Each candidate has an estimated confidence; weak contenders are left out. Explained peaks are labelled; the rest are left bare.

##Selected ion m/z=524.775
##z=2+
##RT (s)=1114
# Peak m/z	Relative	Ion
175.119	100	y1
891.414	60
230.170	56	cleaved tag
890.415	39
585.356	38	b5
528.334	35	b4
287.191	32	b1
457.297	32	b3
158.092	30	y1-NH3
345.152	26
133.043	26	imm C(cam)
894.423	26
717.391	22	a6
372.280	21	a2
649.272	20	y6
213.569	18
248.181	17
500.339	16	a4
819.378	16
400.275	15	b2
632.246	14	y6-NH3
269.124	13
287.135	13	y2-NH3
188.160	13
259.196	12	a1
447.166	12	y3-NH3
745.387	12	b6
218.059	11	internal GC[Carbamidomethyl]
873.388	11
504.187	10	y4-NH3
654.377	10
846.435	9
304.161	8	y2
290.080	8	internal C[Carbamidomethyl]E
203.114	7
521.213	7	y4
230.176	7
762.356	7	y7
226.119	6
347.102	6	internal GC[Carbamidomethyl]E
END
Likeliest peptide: [TMT6plex]-GIGAGC[Carbamidomethyl]ER
Est. probability: 99%
Alternative assignments: none close
Explained intensity: 67%; Backbone bonds with an ion: 7 of 7; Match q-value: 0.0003; Source protein: RIKEN cDNA 4933427D14 gene (4933427D14Rik, A0A0N4SUT6); Location: 219-226; Taxon: Mus musculus; Residues the ladder does not order: none

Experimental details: organism=Mus musculus. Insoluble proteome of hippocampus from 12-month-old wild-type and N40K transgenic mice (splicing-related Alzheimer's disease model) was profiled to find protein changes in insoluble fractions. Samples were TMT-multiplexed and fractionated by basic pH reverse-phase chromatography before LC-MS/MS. Sample details: run type: fraction series; material: hippocampus; time: 12 months of age; extract: RIPA-insoluble fraction (8 M urea, 2% SDS); tmt mix: wild type and N40K transgenic; fraction: 32. Peptides were produced with trypsin as the protease. Fragmentation: HCD; instrument: Q Exactive HF.